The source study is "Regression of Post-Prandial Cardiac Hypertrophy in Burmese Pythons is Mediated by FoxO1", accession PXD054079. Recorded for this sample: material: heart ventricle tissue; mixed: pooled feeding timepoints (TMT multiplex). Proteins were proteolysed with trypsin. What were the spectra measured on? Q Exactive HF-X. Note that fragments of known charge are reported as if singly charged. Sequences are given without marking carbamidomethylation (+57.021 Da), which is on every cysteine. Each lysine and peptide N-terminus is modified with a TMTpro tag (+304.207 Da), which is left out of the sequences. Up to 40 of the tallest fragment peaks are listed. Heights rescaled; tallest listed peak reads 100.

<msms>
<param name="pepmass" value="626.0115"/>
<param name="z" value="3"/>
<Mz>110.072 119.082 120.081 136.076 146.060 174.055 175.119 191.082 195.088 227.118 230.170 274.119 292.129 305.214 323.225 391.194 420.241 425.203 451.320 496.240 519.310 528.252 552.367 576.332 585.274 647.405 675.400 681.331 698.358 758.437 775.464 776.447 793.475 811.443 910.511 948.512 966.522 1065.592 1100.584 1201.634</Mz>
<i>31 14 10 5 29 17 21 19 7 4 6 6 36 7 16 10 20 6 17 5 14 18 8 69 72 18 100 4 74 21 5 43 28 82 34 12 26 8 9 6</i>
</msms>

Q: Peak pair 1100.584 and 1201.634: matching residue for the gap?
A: The observed gap, 101.050, agrees with the residue mass of threonine (T), 101.048.

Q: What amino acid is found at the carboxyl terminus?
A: Arginine, symbol R.

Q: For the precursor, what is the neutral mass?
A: 1875.013 Da = 3 × (m/z − 1.00728).

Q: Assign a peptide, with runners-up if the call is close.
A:
1. DVGVTW[Trp->Kynurenin]VILGHSER (0.90)

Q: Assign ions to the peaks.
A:
175.119: y(1)
391.194: y(3)
528.252: y(4)
585.274: y(5)
698.358: y(6)
811.443: y(7)
910.511: y(8)
1100.584: y(9)
1201.634: y(10)
420.241: b(1)
519.310: b(2)
576.332: b(3)
675.400: b(4)
776.447: b(5)
966.522: b(6)
1065.592: b(7)
681.331: y(6)-NH3
758.437: b(5)-H2O
948.512: b(6)-H2O
647.405: a(4)
195.088: int. GH
274.119: int. TW[Trp->Kynurenin]-H2O
292.129: int. TW[Trp->Kynurenin]
110.072: imm. H
305.214: cleaved tag

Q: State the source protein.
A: Triosephosphate isomerase (TPI1, A0A9F2KUS9), residues 85 to 98.

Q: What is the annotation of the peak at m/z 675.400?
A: It is b(4) at m/z 675.400: the first 4 residues (DVGV), charge 1+.

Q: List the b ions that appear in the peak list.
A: b1, b2, b3, b4, b5, b6 and b7.